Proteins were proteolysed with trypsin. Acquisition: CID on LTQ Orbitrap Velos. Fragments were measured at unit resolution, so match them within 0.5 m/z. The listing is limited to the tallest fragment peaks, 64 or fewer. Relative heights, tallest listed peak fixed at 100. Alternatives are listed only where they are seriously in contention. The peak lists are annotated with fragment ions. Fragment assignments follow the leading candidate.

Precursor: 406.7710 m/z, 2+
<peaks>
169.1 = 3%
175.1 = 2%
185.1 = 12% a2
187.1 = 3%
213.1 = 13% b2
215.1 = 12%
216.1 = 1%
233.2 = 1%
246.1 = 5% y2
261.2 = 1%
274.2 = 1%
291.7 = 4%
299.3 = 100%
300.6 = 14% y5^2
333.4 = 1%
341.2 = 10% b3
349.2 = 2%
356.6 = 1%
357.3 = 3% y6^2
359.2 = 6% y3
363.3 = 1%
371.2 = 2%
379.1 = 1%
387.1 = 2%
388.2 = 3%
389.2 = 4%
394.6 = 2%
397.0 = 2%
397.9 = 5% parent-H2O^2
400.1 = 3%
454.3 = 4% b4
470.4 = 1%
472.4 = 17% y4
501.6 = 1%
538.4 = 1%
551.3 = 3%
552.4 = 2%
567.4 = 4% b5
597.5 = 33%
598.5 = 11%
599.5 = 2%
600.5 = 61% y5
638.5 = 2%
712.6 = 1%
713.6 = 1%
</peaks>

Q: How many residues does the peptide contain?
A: Peptide length = 7 residues.

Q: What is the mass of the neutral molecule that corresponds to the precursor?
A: The m/z less the proton mass (1.00728), all multiplied by 2, is 811.527 Da.

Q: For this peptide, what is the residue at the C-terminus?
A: R, that is, arginine.

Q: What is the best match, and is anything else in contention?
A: VIQILAR
P(correct): 99%

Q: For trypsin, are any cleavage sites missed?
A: Count: 0.

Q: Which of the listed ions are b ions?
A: b2, b3, b4 and b5.

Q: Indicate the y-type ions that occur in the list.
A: y2, y3, y4, y5 and y6.